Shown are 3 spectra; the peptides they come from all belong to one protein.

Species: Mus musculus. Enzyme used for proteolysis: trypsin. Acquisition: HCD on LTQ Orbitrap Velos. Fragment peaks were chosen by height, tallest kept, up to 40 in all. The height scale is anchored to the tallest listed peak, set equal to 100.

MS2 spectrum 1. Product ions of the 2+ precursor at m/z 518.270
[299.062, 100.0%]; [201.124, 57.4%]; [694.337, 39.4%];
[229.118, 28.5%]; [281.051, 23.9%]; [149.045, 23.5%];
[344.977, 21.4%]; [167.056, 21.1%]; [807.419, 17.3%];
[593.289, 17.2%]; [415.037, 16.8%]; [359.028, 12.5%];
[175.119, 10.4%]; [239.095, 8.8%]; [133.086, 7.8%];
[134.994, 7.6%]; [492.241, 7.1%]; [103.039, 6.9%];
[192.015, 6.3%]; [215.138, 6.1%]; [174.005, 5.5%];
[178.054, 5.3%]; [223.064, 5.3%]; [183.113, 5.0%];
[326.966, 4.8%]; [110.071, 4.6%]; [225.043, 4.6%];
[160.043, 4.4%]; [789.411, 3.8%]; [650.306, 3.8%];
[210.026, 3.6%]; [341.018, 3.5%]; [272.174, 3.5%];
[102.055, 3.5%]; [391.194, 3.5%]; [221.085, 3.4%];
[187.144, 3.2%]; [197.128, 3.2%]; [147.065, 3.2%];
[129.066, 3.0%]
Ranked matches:
#1 DLLTTTSER - 0.99
Explained peaks: 175.12 y1+ +R, 391.19 y3+ +SE, 492.24 y4+ +T, 593.29 y5+ +T, 694.34 y6+ +T, 807.42 y7+ +L, 229.12 b2+ +DL, 789.41 y7-H2O+, 201.12 a2+, 102.06 Imm-E

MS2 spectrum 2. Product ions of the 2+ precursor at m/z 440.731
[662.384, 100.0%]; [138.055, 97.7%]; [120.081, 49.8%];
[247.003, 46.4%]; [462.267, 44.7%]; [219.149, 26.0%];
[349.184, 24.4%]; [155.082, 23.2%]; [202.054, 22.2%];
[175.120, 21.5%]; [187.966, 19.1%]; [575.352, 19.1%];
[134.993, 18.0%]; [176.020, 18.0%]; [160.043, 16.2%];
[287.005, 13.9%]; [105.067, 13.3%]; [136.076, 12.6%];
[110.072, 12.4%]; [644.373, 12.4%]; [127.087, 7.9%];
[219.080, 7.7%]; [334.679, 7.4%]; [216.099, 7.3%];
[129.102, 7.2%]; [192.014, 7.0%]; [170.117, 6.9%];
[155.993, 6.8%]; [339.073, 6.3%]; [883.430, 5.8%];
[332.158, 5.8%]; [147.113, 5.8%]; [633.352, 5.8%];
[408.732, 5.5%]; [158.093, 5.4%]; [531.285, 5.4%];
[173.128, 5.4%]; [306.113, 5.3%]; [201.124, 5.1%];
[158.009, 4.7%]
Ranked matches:
#1 AM[+15.9949]SLLSSR - 0.99
Explained peaks: 175.12 y1+ +R, 349.18 y3+ +SS, 462.27 y4+ +L, 575.35 y5+ +L, 662.38 y6+ +S, 219.08 b2+ +AM[+15.9949], 306.11 b3+ +S, 158.09 y1-NH3+, 332.16 y3-NH3+, 644.37 y6-H2O+, 155.08 b2-CH4SO+, 408.73 prec-CH4SO++

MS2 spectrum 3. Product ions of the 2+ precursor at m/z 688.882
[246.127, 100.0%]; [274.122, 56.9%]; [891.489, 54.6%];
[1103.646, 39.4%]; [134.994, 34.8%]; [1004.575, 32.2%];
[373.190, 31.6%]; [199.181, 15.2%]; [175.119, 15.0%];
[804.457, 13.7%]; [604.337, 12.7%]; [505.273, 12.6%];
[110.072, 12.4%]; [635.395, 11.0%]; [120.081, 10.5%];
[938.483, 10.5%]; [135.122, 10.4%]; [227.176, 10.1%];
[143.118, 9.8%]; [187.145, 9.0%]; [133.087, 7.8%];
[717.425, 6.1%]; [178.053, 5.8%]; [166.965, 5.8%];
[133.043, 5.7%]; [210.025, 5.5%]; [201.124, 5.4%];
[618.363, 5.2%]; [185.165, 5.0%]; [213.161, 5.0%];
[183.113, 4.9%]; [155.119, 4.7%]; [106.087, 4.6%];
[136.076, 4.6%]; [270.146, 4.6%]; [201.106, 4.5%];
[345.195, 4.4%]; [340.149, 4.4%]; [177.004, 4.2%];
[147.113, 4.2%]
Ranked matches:
#1 C[+57.0215]IVISSLVTTQR - 0.99
Explained peaks: 175.12 y1+ +R, 505.27 y4+ +TTQ, 604.34 y5+ +V, 717.43 y6+ +L, 804.46 y7+ +S, 891.49 y8+ +S, 1004.58 y9+ +I, 1103.65 y10+ +V, 274.12 b2+ +C[+57.0215]I, 373.19 b3+ +V, 133.04 a1+, 246.13 a2+, 345.20 a3+, 183.11 int IS-H2O, 185.17 int IV-CO, 201.12 int IS, 213.16 int IV

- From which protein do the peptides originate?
  Probable helicase senataxin (Setx, A2AKX3).